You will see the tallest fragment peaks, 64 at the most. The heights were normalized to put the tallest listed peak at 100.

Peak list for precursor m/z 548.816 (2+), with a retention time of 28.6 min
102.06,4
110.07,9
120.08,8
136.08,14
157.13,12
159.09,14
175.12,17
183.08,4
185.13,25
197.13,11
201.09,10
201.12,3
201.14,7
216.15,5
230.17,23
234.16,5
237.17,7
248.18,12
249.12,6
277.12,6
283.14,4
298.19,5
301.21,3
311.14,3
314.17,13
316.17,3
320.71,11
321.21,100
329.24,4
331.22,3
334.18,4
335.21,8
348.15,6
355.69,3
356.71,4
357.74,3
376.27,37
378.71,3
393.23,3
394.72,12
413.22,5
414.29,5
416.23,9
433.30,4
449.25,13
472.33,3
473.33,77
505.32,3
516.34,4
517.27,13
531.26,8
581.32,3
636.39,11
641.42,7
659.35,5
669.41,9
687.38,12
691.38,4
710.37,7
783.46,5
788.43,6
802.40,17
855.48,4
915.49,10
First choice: LAEFYPK(tmt), 0.98
Chemical formula: C51[13C]4H82N9[15N]O13
Bonds covered: 5 of 6
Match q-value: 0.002
Measured neutral mass: 1095.617 Da
Order taken from the database: L1-A2
Interpreted peaks:
102.06  E immonium
120.08  F immonium
136.08  Y immonium
157.13  a2
185.13  b2
230.17  tag ion
314.17  b3
348.15  internal AEF
376.27  y1
473.33  y2
636.39  y3
783.46  y4

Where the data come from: Derived from Oceanidesulfovibrio marinus. Experimental condition: run type: fraction series; strain: CS1; material: cells. For digestion, trypsin was used. Run on Q Exactive Plus, fragmented with HCD.